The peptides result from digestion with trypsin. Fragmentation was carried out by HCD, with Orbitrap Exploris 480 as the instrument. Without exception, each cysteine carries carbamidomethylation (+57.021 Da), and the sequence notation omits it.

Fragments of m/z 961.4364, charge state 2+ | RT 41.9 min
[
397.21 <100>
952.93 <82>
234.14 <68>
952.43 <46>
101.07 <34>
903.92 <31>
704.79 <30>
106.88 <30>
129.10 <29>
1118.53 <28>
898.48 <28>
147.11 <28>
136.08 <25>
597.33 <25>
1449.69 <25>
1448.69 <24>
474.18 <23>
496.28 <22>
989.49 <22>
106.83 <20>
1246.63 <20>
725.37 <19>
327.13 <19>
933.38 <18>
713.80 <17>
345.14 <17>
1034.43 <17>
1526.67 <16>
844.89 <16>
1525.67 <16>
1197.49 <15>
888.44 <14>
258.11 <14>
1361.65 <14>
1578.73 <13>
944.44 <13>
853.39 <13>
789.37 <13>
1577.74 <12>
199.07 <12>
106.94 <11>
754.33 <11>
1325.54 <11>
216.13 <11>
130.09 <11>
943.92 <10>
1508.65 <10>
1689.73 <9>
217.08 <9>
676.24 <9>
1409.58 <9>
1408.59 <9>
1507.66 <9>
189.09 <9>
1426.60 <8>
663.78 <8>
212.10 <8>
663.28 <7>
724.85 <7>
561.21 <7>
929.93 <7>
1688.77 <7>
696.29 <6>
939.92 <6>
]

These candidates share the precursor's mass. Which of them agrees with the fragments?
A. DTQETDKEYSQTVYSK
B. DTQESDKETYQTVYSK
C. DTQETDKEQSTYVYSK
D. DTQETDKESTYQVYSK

It's B: DTQESDKETYQTVYSK. Matched b and y fragment ions: 21 for A, 30 for B, 16 for C and 18 for D.

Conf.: high, 99%
Interpreted peaks:
397.21,y3
952.93,parent-NH3^2+
234.14,y2
952.43,parent-H2O^2+
101.07,immonium Q
903.92,y15^2+
704.79,b12-H2O^2+
129.10,y1-H2O
1118.53,y9
147.11,y1
136.08,immonium Y
597.33,y5
1449.69,y12 iso1
1448.69,y12
474.18,b4
496.28,y4
989.49,y8
1246.63,y10
725.37,y6
327.13,b3-H2O
933.38,b8
713.80,b12^2+
345.14,b3
1034.43,b9
1526.67,b13 iso1
844.89,y14-NH3^2+
1525.67,b13
1197.49,b10
888.44,y7
258.11,int QE
1361.65,y11
1578.73,y13 iso1
853.39,y14^2+
789.37,y13^2+
1577.74,y13
199.07,b2-H2O
754.33,b13-H2O^2+
1325.54,b11
216.13,y2-H2O
130.09,y1-NH3
1508.65,b13-NH3
217.08,b2
676.24,b6
1409.58,b12-NH3
1408.59,b12-H2O
1507.66,b13-H2O
189.09,a2
1426.60,b12
663.78,b11^2+ iso1
663.28,b11^2+
724.85,y12^2+
561.21,b5
1688.77,y14-NH3